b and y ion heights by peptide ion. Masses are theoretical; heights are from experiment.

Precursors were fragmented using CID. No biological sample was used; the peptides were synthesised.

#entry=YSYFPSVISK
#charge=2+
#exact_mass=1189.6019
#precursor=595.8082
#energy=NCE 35
630.382(100%) (y6)
940.514(60%) (y8)
777.451(52%) (y7)
533.329(29%) (y5)
561.234(25%) (b4)
251.103(19%) (b2)
414.166(12%) (b3)
470.761(9%) (y8^2)
1027.546(8%) (y9)
347.229(4%) (y3)
234.145(3%) (y2)
957.472(3%) (b8)
514.277(2%) (y9^2)
658.287(2%) (b5)
844.388(2%) (b7)
315.695(1%) (y6^2)
$$$$

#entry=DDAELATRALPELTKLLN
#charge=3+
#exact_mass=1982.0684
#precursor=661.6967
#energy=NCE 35
926.015(100%) (b17^2)
464.279(38%) (y8^2)
927.551(34%) (y8)
869.473(26%) (b16^2)
528.770(25%) (b10^2)
1056.532(22%) (b10)
943.448(19%) (b9)
472.228(12%) (b9^2)
436.709(7%) (b8^2)
748.883(7%) (b14^2)
588.372(4%) (y5)
720.433(4%) (y13^2)
812.931(4%) (b15^2)
487.324(3%) (y4)
520.821(3%) (y9^2)
698.359(3%) (b13^2)
776.975(3%) (y14^2)
544.225(2%) (b5)
634.390(2%) (y11^2)
684.914(2%) (y12^2)
701.456(2%) (y6)
830.498(2%) (y7)
872.411(2%) (b8)
431.141(1%) (b4)
577.296(1%) (b11^2)
841.496(1%) (y15^2)
877.015(1%) (y16^2)
$$$$

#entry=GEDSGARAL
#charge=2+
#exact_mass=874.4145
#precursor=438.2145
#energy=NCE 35
689.358(100%) (y7)
487.299(69%) (y5)
574.331(51%) (y6)
187.071(48%) (b2)
389.130(41%) (b4)
430.277(39%) (y4)
302.098(35%) (b3)
744.327(28%) (b8)
673.290(26%) (b7)
359.240(24%) (y3)
372.667(23%) (b8^2)
203.139(19%) (y2)
517.189(13%) (b6)
345.182(11%) (y7^2)
132.102(8%) (y1)
446.152(4%) (b5)
337.149(3%) (b7^2)
244.153(1%) (y5^2)
$$$$

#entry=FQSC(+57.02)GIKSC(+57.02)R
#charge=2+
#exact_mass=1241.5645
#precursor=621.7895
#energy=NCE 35
967.445(100%) (y8)
484.226(68%) (y8^2)
550.277(40%) (y4)
422.182(36%) (y3)
880.413(31%) (y7)
276.134(25%) (b2)
720.382(24%) (y6)
548.255(14%) (y9^2)
534.734(12%) (b9^2)
1068.460(8%) (b9)
580.218(7%) (b5)
663.361(7%) (y5)
693.302(7%) (b6)
335.150(6%) (y2)
363.166(6%) (b3)
821.397(4%) (b7)
440.710(3%) (y7^2)
523.197(3%) (b4)
908.429(3%) (b8)
1095.503(2%) (y9)
175.119(1%) (y1)
360.695(1%) (y6^2)
454.718(1%) (b8^2)
$$$$

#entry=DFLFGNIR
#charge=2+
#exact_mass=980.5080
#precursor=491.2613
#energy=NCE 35
606.336(100%) (y5)
719.420(56%) (y6)
376.187(55%) (b3)
459.267(54%) (y4)
263.103(45%) (b2)
523.255(30%) (b4)
360.214(11%) (y6^2)
175.119(3%) (y1)
402.246(3%) (y3)
288.203(2%) (y2)
433.748(2%) (y7^2)
580.277(2%) (b5)
807.404(2%) (b7)
694.320(1%) (b6)
$$$$

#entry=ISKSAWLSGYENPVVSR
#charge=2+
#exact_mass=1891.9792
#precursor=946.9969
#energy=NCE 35
1107.543(100%) (y10)
1220.627(56%) (y11)
1020.511(51%) (y9)
1406.706(34%) (y12)
846.939(27%) (y15^2)
786.451(26%) (b7)
800.426(20%) (y7)
671.383(18%) (y6)
673.367(18%) (b6)
557.341(17%) (y5)
1564.775(17%) (y14)
873.483(15%) (b8)
963.489(14%) (y8)
890.455(12%) (y16^2)
1222.610(12%) (b11)
1477.743(12%) (y13)
1336.653(11%) (b12)
1093.568(8%) (b10)
1631.843(7%) (b15)
930.504(6%) (b9)
487.287(4%) (b5)
1532.774(4%) (b14)
361.219(3%) (y3)
416.250(3%) (b4)
329.218(2%) (b3)
782.891(2%) (y14^2)
1718.875(2%) (b16)
610.817(1%) (y11^2)
$$$$

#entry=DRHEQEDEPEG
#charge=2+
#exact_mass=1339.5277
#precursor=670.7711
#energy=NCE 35
1039.408(100%) (b8)
633.255(62%) (b10^2)
302.135(47%) (y3)
910.365(32%) (b7)
568.734(19%) (b9^2)
455.686(14%) (b7^2)
795.338(13%) (b6)
613.258(12%) (y10^2)
538.237(9%) (b4)
520.207(8%) (b8^2)
431.177(5%) (y4)
803.305(5%) (y7)
1069.407(5%) (y9)
409.194(4%) (b3)
272.135(3%) (b2)
546.204(3%) (y5)
205.082(2%) (y2)
932.348(2%) (y8)
$$$$

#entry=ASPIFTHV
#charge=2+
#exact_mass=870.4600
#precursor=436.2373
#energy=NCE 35
357.203(100%) (y6^2)
713.398(8%) (y6)
503.261(3%) (y4)
159.076(2%) (b2)
369.213(2%) (b4)
377.698(2%) (b7^2)
754.388(2%) (b7)
356.193(1%) (y3)
$$$$

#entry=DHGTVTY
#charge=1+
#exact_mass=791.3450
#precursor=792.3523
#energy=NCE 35
510.231(100%) (b5)
611.278(89%) (b6)
411.162(34%) (b4)
677.325(23%) (y6)
253.093(20%) (b2)
310.115(12%) (b3)
540.266(10%) (y5)
283.129(7%) (y2)
483.245(2%) (y4)
382.197(1%) (y3)
$$$$

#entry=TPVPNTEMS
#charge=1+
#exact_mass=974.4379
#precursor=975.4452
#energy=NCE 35
678.276(100%) (y6)
870.403(19%) (b8)
777.345(16%) (y7)
739.362(11%) (b7)
610.320(3%) (b6)
509.272(2%) (b5)
874.398(2%) (y8)
467.181(1%) (y4)
$$$$